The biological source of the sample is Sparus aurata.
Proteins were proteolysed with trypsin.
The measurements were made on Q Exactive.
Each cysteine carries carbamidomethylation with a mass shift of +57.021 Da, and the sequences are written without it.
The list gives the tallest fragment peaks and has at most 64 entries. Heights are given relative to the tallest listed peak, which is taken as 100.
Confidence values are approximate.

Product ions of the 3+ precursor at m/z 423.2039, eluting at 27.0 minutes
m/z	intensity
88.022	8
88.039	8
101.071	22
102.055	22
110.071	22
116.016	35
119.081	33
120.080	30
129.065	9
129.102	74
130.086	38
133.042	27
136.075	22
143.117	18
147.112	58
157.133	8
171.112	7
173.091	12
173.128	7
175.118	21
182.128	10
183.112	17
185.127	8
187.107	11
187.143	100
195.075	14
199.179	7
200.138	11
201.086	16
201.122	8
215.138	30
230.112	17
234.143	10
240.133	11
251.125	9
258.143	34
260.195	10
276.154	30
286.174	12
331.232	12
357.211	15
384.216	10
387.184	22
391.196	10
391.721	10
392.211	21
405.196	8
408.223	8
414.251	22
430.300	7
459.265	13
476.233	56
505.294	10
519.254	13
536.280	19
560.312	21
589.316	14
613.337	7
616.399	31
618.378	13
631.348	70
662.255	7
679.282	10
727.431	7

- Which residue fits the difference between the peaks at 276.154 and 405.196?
  It works out to 129.042, which fits glutamate (E) (residue mass 129.043).

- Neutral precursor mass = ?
  1266.590 Da, the result of (m/z minus 1.00728) times 3.

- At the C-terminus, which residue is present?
  Lysine, i.e. K.

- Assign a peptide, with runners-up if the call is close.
  KFDQCLAEEK (99%)

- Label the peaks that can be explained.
  88.039 imm(D), 101.071 imm(Q), 102.055 imm(E), 120.080 imm(F), 129.102 y1-18, 130.086 y1-17, 133.042 imm(C(cam)), 147.112 y1, 251.125 b4-18^2, 258.143 y2-18, 276.154 y2, 387.184 y3-18, 391.196 b3, 405.196 y3, 476.233 y4, 519.254 b4, 589.316 y5, 662.255 b5-17, 679.282 b5
Further peaks fit a co-eluting peptide: TLATGLNR, 2+, precursor 423.25. Ions: 175.118 y1, 215.138 b2, 286.174 b3, 459.265 y4, 560.312 y5, 631.348 y6